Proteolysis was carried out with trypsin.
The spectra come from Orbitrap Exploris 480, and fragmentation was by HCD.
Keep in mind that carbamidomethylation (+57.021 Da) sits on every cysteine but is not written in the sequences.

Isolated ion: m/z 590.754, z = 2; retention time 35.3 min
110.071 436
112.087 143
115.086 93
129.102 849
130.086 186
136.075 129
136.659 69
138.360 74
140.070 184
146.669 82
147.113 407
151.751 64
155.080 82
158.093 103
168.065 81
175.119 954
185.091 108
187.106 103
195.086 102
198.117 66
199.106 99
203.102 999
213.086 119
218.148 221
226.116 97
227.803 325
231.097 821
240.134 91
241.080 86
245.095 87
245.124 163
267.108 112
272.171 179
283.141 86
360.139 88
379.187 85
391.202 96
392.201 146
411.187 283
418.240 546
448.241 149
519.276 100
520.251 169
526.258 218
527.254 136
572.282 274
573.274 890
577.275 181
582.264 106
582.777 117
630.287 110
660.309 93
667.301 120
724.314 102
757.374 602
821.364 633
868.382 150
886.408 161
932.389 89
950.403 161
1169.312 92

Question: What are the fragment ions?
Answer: 147.11 [y1] | 218.15 [y2] | 448.24 [y4] | 577.28 [y5] | 724.31 [y6] | 821.36 [y7] | 411.19 [y7^2] | 950.40 [y8] | 231.10 [b2] | 360.14 [b3] | 129.10 [y1-H2O] | 130.09 [y1-NH3] | 379.19 [y7-CH4SO^2] | 886.41 [y8-CH4SO] | 932.39 [y8-H2O] | 213.09 [b2-H2O] | 203.10 [a2]

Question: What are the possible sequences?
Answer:
1. TEEPM(+15.99)ETEAK [confident]

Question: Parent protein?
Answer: Chromodomain-helicase-DNA-binding protein 4 (Chd4, Q6PDQ2), residues 1630 to 1639.

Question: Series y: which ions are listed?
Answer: y1, y2, y4, y5, y6, y7 and y8.

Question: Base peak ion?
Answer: The peak at m/z 203.102 is a2: the first 2 residues (TE), charge 1+, minus CO.

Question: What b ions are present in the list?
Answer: b2 and b3.